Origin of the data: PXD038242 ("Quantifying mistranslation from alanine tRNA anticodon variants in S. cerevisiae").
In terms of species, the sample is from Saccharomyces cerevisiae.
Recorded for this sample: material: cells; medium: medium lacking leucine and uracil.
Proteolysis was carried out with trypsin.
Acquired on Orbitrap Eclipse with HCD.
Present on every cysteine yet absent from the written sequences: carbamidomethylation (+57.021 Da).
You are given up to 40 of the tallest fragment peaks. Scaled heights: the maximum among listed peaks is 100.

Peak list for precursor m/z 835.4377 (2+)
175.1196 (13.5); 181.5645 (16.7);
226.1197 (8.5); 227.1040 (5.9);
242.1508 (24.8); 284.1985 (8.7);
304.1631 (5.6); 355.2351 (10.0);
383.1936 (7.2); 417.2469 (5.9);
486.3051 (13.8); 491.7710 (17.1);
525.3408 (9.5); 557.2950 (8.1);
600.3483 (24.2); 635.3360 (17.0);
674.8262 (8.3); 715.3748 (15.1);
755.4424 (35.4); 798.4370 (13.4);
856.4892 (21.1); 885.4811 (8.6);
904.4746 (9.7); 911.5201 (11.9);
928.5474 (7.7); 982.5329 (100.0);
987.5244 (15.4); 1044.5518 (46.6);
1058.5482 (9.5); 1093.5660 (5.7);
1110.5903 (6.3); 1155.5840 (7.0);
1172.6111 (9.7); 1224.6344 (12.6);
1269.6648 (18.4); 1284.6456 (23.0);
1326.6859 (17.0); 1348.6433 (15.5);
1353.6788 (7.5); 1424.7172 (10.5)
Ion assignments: 175.1196 (y1 +R), 304.1631 (y2 +E), 417.2469 (y3 +L), 755.4424 (y6 +PK[+42.0106]A), 856.4892 (y7 +T), 987.5244 (y8 +M), 1044.5518 (y9 +G), 1172.6111 (y10 +Q), 1269.6648 (y11 +P), 635.3360 (y11++), 1326.6859 (y12 +G), 1155.5840 (y10-NH3), 383.1936 (b4-H2O), 355.2351 (internal K[+42.0106]AL)
Top hit: ETLGPQGMTPK[+42.0106]ALER
Confidence in the match: 99%
Modified residues: acetylation on K11 | Chemical formula: C71H120N20O24S | Error: +6.2 ppm | Intensity explained: 36% | Bond coverage: 10 of 14 | Protein: Benzil reductase ((S)-benzoin forming) IRC24 (IRC24, P40580) | Observed mass: 1668.861 Da | Residues the ladder does not order: E1-L3, P10-A12